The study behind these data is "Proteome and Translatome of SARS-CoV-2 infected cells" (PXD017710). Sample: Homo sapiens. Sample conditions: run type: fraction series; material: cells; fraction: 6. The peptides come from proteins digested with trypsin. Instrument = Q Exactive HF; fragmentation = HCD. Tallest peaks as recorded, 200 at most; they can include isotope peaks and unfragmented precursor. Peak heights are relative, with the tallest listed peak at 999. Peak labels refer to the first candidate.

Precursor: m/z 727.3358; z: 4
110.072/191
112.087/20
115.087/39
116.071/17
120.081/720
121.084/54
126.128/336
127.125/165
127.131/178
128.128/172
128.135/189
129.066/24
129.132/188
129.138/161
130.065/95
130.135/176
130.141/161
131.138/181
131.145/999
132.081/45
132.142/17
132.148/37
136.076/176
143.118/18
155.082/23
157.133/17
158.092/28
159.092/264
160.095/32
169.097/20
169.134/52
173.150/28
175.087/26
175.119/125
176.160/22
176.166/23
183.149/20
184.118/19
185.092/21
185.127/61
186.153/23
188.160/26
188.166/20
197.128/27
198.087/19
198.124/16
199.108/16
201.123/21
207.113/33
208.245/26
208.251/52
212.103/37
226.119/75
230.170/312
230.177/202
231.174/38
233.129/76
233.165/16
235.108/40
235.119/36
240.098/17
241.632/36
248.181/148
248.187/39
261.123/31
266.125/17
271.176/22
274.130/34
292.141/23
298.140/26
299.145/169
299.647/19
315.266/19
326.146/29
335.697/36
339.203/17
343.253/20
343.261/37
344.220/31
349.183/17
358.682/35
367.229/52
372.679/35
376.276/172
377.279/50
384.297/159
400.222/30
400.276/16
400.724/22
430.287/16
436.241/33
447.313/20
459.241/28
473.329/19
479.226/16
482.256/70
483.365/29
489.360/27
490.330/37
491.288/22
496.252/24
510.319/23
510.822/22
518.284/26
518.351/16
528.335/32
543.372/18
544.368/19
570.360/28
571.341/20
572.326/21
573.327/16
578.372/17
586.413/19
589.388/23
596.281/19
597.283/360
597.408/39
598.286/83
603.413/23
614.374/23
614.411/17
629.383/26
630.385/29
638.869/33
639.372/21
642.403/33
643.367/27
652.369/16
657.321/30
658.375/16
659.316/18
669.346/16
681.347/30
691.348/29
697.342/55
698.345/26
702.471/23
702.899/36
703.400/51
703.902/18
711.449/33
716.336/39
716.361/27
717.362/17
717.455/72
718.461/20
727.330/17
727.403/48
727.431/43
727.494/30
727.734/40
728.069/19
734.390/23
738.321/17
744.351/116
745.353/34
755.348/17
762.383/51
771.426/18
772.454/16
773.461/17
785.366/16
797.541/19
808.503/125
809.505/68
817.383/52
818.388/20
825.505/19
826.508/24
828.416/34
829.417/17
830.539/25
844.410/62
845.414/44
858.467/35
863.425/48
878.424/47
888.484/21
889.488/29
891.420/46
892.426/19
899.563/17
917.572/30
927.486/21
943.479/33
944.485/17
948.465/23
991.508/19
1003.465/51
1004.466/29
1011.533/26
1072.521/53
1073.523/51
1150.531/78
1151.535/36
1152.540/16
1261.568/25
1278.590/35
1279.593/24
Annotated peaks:
* 175.119 = y1
* 349.183 = y3
* 496.252 = y4
* 659.316 = y5
* 716.336 = y6
* 817.383 = y7
* 1003.465 = y8
* 1150.531 = y9
* 1278.590 = y10
* 785.366 = y13^2
* 367.229 = b1
* 184.118 = b1^2
* 482.256 = b2
* 241.632 = b2^2
* 597.283 = b3
* 299.145 = b3^2
* 744.351 = b4
* 372.679 = b4^2
* 891.420 = b5
* 158.092 = y1-NH3
* 479.226 = y4-NH3
* 1261.568 = y10-NH3
* 716.361 = a4
* 863.425 = a5
* 727.330 = precursor^4
* 155.082 = GP internal
* 207.113 = YA-CO internal
* 233.129 = PY-CO internal
* 235.108 = YA internal
* 235.119 = PH internal
* 261.123 = PY internal
* 266.125 = HQ internal
* 292.141 = GPH internal
* 110.072 = imm(H)
* 112.087 = imm(R-NH3)
* 120.081 = imm(F)
* 136.076 = imm(Y)
* 159.092 = imm(W)
* 230.170 = intact tag
* 126.128 = tag reporter
* 127.125 = tag reporter
* 127.131 = tag reporter
* 128.128 = tag reporter
* 128.135 = tag reporter
* 129.132 = tag reporter
* 129.138 = tag reporter
* 130.135 = tag reporter
* 130.141 = tag reporter
* 131.138 = tag reporter
* 131.145 = tag reporter
* 121.084 = imm(F) iso1
* 132.142 = tag reporter iso1
* 132.148 = tag reporter iso1
* 160.095 = imm(W) iso1
* 231.174 = intact tag iso1
* 299.647 = b3^2 iso1
* 598.286 = b3 iso1
* 717.362 = a4 iso1
* 745.353 = b4 iso1
* 818.388 = y7 iso1
* 892.426 = b5 iso1
* 1004.466 = y8 iso1
* 1151.535 = y9 iso1
* 1152.540 = y9 iso2
* 1279.593 = y10 iso1
Shortlist:
- [+229.1629]-HDDFFPYADGPHQFWTGYFSSR (prob. 99%)
Chemical formula: C135[13C]4H177N32[15N]O37; Theoretical neutral mass: 2905.3088 Da; Error: +1.8 ppm; Intensity explained: 60%; Cleavages seen: 15 of 21; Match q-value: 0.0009; Protein: Lysosomal alpha-mannosidase (MAN2B1, O00754); Organism: Homo sapiens; Precursor neutral mass: 2905.314 Da; Stretches of unproven order: P6-D9, G10-H12